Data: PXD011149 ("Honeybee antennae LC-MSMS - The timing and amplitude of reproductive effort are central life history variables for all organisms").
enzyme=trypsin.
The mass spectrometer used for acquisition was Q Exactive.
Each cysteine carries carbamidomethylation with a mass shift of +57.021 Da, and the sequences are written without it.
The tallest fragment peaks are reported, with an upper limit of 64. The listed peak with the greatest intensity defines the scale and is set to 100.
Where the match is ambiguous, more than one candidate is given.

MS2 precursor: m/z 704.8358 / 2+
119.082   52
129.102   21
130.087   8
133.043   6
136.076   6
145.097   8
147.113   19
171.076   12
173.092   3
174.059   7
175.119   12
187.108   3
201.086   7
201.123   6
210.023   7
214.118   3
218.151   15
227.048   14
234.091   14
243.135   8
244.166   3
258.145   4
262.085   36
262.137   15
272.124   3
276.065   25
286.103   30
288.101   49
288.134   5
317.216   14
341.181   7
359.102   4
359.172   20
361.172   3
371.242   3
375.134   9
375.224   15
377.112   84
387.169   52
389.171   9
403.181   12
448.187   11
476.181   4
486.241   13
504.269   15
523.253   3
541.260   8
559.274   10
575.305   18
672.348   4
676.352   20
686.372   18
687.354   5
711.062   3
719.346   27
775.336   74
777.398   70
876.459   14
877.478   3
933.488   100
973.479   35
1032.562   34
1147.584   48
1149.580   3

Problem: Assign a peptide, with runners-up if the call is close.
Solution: TCDVGVTTAEIDK
How sure: high, 99%

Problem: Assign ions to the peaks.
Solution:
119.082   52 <?>
129.102   21 <y1-H2O>
130.087   8 <y1-NH3>
133.043   6 <imm C(cam)>
136.076   6 <?>
145.097   8 <int TA-CO>
147.113   19 <y1>
171.076   12 <?>
173.092   3 <int TA>
174.059   7 <?>
175.119   12 <?>
187.108   3 <?>
201.086   7 <int AE>
201.123   6 <int VT>
210.023   7 <?>
214.118   3 <?>
218.151   15 <?>
227.048   14 <?>
234.091   14 <a2>
243.135   8 <int EI>
244.166   3 <?>
258.145   4 <int GVT>
262.085   36 <b2>
262.137   15 <y2>
272.124   3 <int DVG>
276.065   25 <int CD>
286.103   30 <?>
288.101   49 <?>
288.134   5 <?>
317.216   14 <?>
341.181   7 <?>
359.102   4 <b3-H2O>
359.172   20 <?>
361.172   3 <?>
371.242   3 <?>
375.134   9 <int CDV>
375.224   15 <y3>
377.112   84 <b3>
387.169   52 <?>
389.171   9 <?>
403.181   12 <int TTAE>
448.187   11 <a4>
476.181   4 <b4>
486.241   13 <?>
504.269   15 <y4>
523.253   3 <?>
541.260   8 <?>
559.274   10 <?>
575.305   18 <y5>
672.348   4 <?>
676.352   20 <y6>
686.372   18 <?>
687.354   5 <?>
711.062   3 <?>
719.346   27 <?>
775.336   74 <?>
777.398   70 <y7>
876.459   14 <y8>
877.478   3 <?>
933.488   100 <y9>
973.479   35 <?>
1032.562   34 <y10>
1147.584   48 <y11>
1149.580   3 <?>

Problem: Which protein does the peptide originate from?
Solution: Methionine aminopeptidase (LOC410385, A0A7M7R7M9), residues 146 to 158.